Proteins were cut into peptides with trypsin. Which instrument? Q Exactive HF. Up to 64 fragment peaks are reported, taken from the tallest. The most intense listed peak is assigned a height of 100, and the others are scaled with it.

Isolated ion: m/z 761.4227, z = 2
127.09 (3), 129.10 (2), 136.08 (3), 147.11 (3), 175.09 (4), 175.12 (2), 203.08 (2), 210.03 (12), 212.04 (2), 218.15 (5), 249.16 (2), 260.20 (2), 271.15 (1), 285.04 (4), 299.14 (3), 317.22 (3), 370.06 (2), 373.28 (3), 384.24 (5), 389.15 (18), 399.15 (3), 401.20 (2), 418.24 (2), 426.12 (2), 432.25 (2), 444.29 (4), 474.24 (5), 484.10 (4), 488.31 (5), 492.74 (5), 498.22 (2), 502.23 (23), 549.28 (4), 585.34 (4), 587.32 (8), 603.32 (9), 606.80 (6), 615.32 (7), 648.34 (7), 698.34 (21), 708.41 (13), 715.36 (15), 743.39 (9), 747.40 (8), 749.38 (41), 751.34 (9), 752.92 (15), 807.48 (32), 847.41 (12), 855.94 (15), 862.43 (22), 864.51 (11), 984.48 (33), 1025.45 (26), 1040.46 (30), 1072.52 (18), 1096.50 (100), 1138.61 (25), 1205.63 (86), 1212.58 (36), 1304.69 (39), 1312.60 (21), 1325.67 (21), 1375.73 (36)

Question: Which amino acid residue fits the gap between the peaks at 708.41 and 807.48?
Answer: A residue mass of 99.07, that of valine (V), matches the observed gap of 99.07.

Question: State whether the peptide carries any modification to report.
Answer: Negative.

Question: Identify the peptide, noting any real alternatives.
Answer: NRIPGGIVGPEDVAK
Conf.: firm

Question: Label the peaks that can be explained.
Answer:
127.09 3 ?
129.10 2 y1-H2O
136.08 3 ?
147.11 3 y1
175.09 4 ?
175.12 2 ?
203.08 2 ?
210.03 12 ?
212.04 2 ?
218.15 5 y2
249.16 2 ?
260.20 2 ?
271.15 1 b2
285.04 4 ?
299.14 3 ?
317.22 3 y3
370.06 2 ?
373.28 3 ?
384.24 5 b3
389.15 18 ?
399.15 3 int(GPED)
401.20 2 ?
418.24 2 ?
426.12 2 ?
432.25 2 y4
444.29 4 ?
474.24 5 ?
484.10 4 ?
488.31 5 ?
492.74 5 ?
498.22 2 ?
502.23 23 ?
549.28 4 ?
585.34 4 ?
587.32 8 ?
603.32 9 b12++
606.80 6 ?
615.32 7 ?
648.34 7 ?
698.34 21 y7-NH3
708.41 13 b7
715.36 15 y7
743.39 9 ?
747.40 8 ?
749.38 41 ?
751.34 9 ?
752.92 15 prec-NH3++
807.48 32 b8
847.41 12 ?
855.94 15 ?
862.43 22 ?
864.51 11 b9
984.48 33 ?
1025.45 26 ?
1040.46 30 ?
1072.52 18 ?
1096.50 100 ?
1138.61 25 y12
1205.63 86 b12
1212.58 36 ?
1304.69 39 b13
1312.60 21 ?
1325.67 21 ?
1375.73 36 b14

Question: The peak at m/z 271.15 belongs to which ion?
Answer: m/z 271.15, ion b2, the first 2 residues (NR), charge 1+.

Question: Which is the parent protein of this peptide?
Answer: Uncharacterized protein (PPAR00522_LOCUS22762, A0A7S0VNC2, Polytomella parva), residues 120 to 134 (shared; other genes: 1).